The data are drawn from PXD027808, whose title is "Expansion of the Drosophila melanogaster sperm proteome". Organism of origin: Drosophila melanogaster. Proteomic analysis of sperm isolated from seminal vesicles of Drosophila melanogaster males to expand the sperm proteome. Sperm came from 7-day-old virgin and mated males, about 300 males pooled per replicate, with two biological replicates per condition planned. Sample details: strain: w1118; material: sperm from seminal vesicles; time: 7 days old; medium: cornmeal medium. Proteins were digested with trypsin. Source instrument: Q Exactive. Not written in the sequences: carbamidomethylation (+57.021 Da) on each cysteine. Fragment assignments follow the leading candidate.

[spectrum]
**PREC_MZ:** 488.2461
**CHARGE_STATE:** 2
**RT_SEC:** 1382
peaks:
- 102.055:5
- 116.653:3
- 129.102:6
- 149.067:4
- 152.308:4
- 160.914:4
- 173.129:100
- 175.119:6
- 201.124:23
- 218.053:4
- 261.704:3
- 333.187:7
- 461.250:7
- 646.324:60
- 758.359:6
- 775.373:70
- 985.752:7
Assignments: [(175.119, "y(1)"), (333.187, "y(3)"), (461.250, "y(4)"), (646.324, "y(6)"), (775.373, "y(7)"), (201.124, "b(2)"), (173.129, "a(2)"), (102.055, "Imm-E")]
Top candidate: SLEGQQSAR
Estimated confidence: 99%
Modified residues: none | Chemical formula: C38H66N14O16 | Precursor error: -0.5 ppm | Intensity explained: 87% | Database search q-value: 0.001